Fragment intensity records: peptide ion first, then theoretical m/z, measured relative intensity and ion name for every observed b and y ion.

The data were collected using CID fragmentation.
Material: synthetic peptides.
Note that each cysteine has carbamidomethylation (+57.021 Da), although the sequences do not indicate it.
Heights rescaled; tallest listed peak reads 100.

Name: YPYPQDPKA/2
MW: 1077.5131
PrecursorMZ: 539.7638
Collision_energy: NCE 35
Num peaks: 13
218.150 3 y2
261.123 2 b2
315.203 69 y3
409.706 5 y7 2+
424.187 4 b3
458.232 3 y8 2+
495.240 3 b8 2+
521.239 2 b4
649.298 1 b5
655.341 7 y6
764.325 100 b6
818.404 4 y7
861.378 1 b7

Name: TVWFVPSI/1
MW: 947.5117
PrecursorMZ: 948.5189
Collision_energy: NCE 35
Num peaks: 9
316.187 4 y3
387.203 4 b3
415.255 3 y4
534.271 28 b4
562.324 2 y5
633.340 100 b5
730.392 5 b6
748.403 6 y6
817.424 3 b7

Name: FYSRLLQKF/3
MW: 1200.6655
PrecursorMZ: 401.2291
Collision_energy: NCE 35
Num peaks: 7
166.086 3 y1
311.139 9 b2
324.708 1 y5 2+
390.724 3 b6 2+
446.274 100 y7 2+
518.801 1 b8 2+
527.806 27 y8 2+

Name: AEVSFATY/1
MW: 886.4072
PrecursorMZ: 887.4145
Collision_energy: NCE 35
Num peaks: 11
283.129 2 y2
300.155 5 b3
354.166 5 y3
387.187 2 b4
501.234 7 y4
534.256 16 b5
588.266 17 y5
605.293 63 b6
687.335 21 y6
706.341 100 b7
816.377 5 y7

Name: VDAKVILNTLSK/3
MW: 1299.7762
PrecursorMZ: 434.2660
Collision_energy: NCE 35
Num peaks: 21
207.621 1 b4 2+
215.103 15 b2
234.145 3 y2
281.663 2 y5 2+
313.697 3 b6 2+
338.205 3 y6 2+
347.229 7 y3
370.239 7 b7 2+
414.235 2 b4
448.277 8 y4
477.785 3 b9 2+
508.329 2 y9 2+
513.303 2 b5
543.848 48 y10 2+
562.320 19 y5
601.361 100 y11 2+
626.387 10 b6
675.404 7 y6
739.471 3 b7
788.488 2 y7
887.556 2 y8

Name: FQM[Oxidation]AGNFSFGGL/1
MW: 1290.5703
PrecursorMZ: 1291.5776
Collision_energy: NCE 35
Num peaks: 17
393.213 2 y4
423.170 3 b3
480.245 3 y5
494.207 3 b4
551.228 3 b5
627.314 8 y6
665.271 17 b6
741.357 9 y7
798.378 20 y8
812.340 49 b7
869.415 40 y9
899.372 25 b8
1016.451 64 y10
1046.440 78 b9
1103.462 34 b10
1144.509 6 y11
1160.483 100 b11

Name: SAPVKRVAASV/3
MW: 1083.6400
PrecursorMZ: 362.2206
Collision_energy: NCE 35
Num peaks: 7
118.086 1 y1
159.076 10 b2
347.193 4 y4
405.253 5 b8 2+
440.772 4 b9 2+
463.793 100 y9 2+
484.288 29 b10 2+

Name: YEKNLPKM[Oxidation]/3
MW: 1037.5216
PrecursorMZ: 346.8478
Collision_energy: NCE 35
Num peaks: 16
147.578 2 y2 2+
166.053 2 y1
196.104 12 y3 2+
252.646 3 y4 2+
268.129 2 b4 2+
293.113 9 b2
294.148 6 y2
324.671 27 b5 2+
373.715 17 y6 2+
391.201 100 y3
421.208 4 b3
437.245 3 b7 2+
438.236 21 y7 2+
504.285 2 y4
535.251 11 b4
648.335 3 b5